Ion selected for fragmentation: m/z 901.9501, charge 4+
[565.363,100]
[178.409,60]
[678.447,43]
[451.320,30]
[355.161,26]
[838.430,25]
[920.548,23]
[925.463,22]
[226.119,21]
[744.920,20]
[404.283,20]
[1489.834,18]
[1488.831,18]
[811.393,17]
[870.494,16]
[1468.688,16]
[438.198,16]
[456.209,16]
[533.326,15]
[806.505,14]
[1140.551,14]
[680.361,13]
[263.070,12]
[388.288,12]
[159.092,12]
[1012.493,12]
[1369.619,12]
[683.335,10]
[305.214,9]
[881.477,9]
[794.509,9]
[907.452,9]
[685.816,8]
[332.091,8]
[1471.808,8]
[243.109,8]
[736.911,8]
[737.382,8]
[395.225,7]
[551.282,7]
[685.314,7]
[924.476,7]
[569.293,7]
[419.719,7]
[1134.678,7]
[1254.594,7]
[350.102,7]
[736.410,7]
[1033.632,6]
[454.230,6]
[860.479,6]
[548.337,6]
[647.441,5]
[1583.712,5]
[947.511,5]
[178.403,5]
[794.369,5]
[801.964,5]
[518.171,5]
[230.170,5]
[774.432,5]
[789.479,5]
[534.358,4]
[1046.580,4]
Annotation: {"451.320": "y_1 +K(+304.21)", "565.363": "y_2 +N", "678.447": "y_3 +I", "806.505": "y_4 +Q", "920.548": "y_5 +N", "1033.632": "y_6 +L", "1134.678": "y_7 +T", "1488.831": "y_10 +PQE", "744.920": "y_10^2", "404.283": "b_1 +(+304.21)-V", "533.326": "b_2 +E", "680.361": "b_3 +M(+15.99)", "737.382": "b_4 +G", "838.430": "b_5 +T", "925.463": "b_6 +S", "1012.493": "b_7 +S", "1140.551": "b_8 +Q", "1254.594": "b_9 +N", "1369.619": "b_10 +D", "1468.688": "b_11 +V", "1583.712": "b_12 +D", "548.337": "y_2-NH3", "789.479": "y_4-NH3", "1471.808": "y_10-NH3", "736.410": "y_10-NH3^2", "774.432": "b_5-CH4SO", "907.452": "b_6-H2O", "226.119": "PQ internal", "243.109": "QN internal", "263.070": "DM(+15.99) internal", "332.091": "DM(+15.99)S-H2O internal", "350.102": "DM(+15.99)S internal", "355.161": "PQE internal", "456.209": "PQET internal", "569.293": "PQETL internal", "683.335": "PQETLN internal", "159.092": "imm W", "305.214": "tag ion", "736.911": "y_10-NH3^2 isotope", "1489.834": "y_10 isotope"}
Candidate: (+304.21)-VEM(+15.99)GTSSQNDVDM(+15.99)SWIPQETLNQINK(+304.21) (0.99)
PTMs: a TMTpro tag on the N-terminus, oxidation on M3, oxidation on M13 and a TMTpro tag on K26; Molecular formula: C140[13C]14H248N36[15N]4O54S2; Precursor error: +0.9 ppm; Explained intensity: 72%; Backbone bonds with an ion: 20 of 25; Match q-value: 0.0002; Protein match: Translocon-associated protein subunit alpha (SSR1, P43307); Residues: 241-266; Taxon: Homo sapiens; Measured neutral mass: 3603.771 Da; Order not shown by the fragments: M13-I16, P17-E19

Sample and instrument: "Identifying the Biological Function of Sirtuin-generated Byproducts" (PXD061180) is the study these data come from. The sample analysed here came from Homo sapiens. The protein sample was treated with trypsin for digestion. Spectra were recorded on Orbitrap Fusion Lumos using HCD fragmentation.